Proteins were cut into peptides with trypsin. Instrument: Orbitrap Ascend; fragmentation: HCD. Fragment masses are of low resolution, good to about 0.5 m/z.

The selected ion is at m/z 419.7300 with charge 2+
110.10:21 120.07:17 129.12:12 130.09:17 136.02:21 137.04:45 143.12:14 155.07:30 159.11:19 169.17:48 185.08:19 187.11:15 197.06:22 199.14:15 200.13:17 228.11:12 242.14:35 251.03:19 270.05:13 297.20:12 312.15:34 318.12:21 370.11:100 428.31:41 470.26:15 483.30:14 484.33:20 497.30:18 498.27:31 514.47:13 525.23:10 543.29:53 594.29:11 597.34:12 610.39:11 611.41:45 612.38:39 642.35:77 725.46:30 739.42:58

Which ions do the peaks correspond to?
  155.07 y1+ +K[Label:13C(6)15N(2)]
  242.14 y2+ +S
  428.31 y3+ +W
  543.29 y4+ +D
  642.35 y5+ +V
  739.42 y6+ +P
  370.11 y6++
  197.06 b2+ +VP
  597.34 b5+ +VDW
  137.04 y1-H2O+
  525.23 y4-H2O+
  169.17 a2+
  159.11 Imm-W

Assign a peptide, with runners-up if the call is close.
VPVDWSK[Label:13C(6)15N(2)], probability 0.99

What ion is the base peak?
The signal at m/z 370.11 corresponds to y6++, namely the last 6 residues (PVDWSK), charge 2+.

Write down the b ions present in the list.
b2 and b5.

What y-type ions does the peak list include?
y1, y2, y3, y4, y5 and y6.

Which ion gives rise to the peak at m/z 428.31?
m/z 428.31 = y3+; the last 3 residues (WSK), charge 1+.